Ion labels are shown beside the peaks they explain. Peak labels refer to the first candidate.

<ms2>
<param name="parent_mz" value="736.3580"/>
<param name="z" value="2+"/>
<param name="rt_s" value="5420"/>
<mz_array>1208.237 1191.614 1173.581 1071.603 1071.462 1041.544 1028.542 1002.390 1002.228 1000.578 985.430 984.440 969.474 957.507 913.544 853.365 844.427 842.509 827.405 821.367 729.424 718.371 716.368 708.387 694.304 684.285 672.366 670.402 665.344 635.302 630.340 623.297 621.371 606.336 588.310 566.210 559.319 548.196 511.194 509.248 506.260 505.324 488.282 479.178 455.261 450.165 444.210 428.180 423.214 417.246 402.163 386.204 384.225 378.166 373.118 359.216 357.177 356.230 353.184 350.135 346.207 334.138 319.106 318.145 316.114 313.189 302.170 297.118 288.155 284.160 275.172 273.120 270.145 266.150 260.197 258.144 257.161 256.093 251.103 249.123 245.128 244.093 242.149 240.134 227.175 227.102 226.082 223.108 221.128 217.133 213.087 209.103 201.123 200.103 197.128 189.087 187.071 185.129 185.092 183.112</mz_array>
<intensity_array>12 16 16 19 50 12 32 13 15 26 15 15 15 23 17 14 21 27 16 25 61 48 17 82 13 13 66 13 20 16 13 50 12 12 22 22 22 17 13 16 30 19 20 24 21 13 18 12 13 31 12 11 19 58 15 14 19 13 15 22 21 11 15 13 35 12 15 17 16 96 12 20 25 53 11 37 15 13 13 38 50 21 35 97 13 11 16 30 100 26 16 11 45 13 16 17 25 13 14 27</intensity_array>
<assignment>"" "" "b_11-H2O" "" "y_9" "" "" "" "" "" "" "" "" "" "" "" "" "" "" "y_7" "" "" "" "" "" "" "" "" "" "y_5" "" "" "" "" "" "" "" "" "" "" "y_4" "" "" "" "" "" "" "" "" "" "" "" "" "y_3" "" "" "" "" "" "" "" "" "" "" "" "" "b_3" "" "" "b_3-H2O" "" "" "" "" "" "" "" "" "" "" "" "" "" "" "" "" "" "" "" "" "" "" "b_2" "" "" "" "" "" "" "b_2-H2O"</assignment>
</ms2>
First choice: LSTVSYGEEKPFD
Confidence in the match: 90%
Modified residues: none
Formula: C66H98N14O24
Mass error: +9.2 ppm
Intensity explained: 16%
Bonds covered: 7 of 12
Species: Chlorobaculum tepidum
Measured neutral mass: 1470.701 Da
Specificity: one end was not made by the enzyme
Residues whose order the peaks leave open: L1-S2, S5-Y6, G7-E8, P11-D13

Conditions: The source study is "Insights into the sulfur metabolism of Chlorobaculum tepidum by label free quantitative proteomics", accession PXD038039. Source species: Chlorobaculum tepidum TLS. Peptides were produced with trypsin as the protease. Note that fragmentation was by HCD.